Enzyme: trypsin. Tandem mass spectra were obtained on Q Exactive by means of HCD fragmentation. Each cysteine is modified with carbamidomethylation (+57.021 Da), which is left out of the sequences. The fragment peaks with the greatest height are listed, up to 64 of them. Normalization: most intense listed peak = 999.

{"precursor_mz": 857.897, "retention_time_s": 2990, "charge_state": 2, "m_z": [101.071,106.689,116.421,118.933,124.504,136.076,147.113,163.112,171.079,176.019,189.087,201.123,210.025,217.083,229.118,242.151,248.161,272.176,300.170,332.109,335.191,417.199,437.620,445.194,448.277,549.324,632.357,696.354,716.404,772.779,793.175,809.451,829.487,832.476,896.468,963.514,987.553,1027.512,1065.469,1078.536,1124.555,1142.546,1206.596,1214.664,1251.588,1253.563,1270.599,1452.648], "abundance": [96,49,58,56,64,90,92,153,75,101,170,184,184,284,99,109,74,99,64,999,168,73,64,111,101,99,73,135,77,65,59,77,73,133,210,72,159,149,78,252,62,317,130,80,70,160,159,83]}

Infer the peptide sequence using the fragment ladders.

The precursor sits at m/z 857.897 with charge 2+, so the neutral mass is 1713.779 Da.

y ions: C-terminus first, starting mass water plus a proton (19.018):
y1 147.113: +128.095 = K
y2 248.161: +101.048 = T
y3 335.191: +87.030 = S
y4 448.277: +113.086 = L/I
y5 549.324: +101.047 = T
y6 696.354: +147.030 = M(+15.99)
y7 809.451: +113.097 = L/I
y8 896.468: +87.017 = S
y9 1027.512: +131.044 = M
y10 1142.546: +115.034 = D
y11 1270.599: +128.053 = Q
Step from the last y ion to MH+: 444.19 = a gap, not read here

The b ions, taken from the N-terminus, build up from a proton (1.007):
b2 217.083: +216.076 = possibly D + T, or E + S
b3 332.109: +115.026 = D
b4 445.194: +113.085 = L/I

What the steps support is <216.076>DLQDMSLM(ox)TLSTK; they leave the rest open. L stands for leucine or isoleucine, which have the same mass.

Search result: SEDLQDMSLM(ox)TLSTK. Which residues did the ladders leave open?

216.076 = SE (calculated 216.075)
Whole peptide: calculated 1713.780 Da, measured 1713.779.

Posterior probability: 99%
Fragment annotation: 101.071 = Q immonium | 147.113 = y1 | 189.087 = a2 | 201.123 = internal-SL | 217.083 = b2 | 229.118 = internal-DL | 242.151 = internal-LQ | 248.161 = y2 | 332.109 = b3 | 335.191 = y3 | 417.199 = a4 | 445.194 = b4 | 448.277 = y4 | 549.324 = y5 | 632.357 = y6-CH4SO | 696.354 = y6 | 809.451 = y7 | 832.476 = y8-CH4SO | 896.468 = y8 | 963.514 = y9-CH4SO | 1027.512 = y9 | 1142.546 = y10 | 1206.596 = y11-CH4SO | 1253.563 = y11-NH3 | 1270.599 = y11